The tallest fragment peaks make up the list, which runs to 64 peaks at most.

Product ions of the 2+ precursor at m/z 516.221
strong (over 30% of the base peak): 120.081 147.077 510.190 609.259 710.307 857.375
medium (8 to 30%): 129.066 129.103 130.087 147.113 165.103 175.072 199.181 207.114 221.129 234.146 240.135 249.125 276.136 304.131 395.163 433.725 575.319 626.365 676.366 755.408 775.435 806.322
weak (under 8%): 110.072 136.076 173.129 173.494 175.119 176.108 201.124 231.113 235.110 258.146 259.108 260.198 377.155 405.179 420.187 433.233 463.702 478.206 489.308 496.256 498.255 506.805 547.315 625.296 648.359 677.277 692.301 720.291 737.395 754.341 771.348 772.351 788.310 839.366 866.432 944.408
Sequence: SSFTVDC(cm)SK
Certainty: confident, 99%
Competing matches: none
PTMs: carboxymethylation on C7
Theoretical neutral mass: 1030.4277 Da
Share of listed intensity explained: 66%
Protein: Filamin-A (FLNA, P21333)
Location: 2576-2584
Organism: Homo sapiens
Observed mass: 1030.427 Da
Order taken from the database: none
Peak assignments:
Imm-F: 120.081
y1-18: 129.103
y1-17: 130.087
a2: 147.077
y1: 147.113
TV-28 internal: 173.129
b2: 175.072
TV internal: 201.124
SF-28 internal: 207.114
FT-28 internal: 221.129
FT-18 internal: 231.113
y2: 234.146
SF internal: 235.110
FT internal: 249.125
b3-18: 304.131
y3-18: 377.155
y3: 395.163
b4-18: 405.179
y7-18^2: 420.187
y8-18^2: 463.702
y4: 510.190
y5: 609.259
y6-18: 692.301
y6: 710.307
y7-18: 839.366
y7: 857.375
y8: 944.408
Probably mixed in: GTVVTGTLER (2+, m/z 516.79): y1 175.119, b3 258.146, y5 575.319, y6 676.366, y7 775.435

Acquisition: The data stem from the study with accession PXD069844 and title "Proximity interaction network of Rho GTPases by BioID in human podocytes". Sampled organism(s): Homo sapiens. Sample conditions: material: immortalized podocytes, streptavidin pulldown; treatment: BioID bait Cdc42; genotype: wild type. Protein cleavage by trypsin. The experiment used Orbitrap Fusion as its mass spectrometer.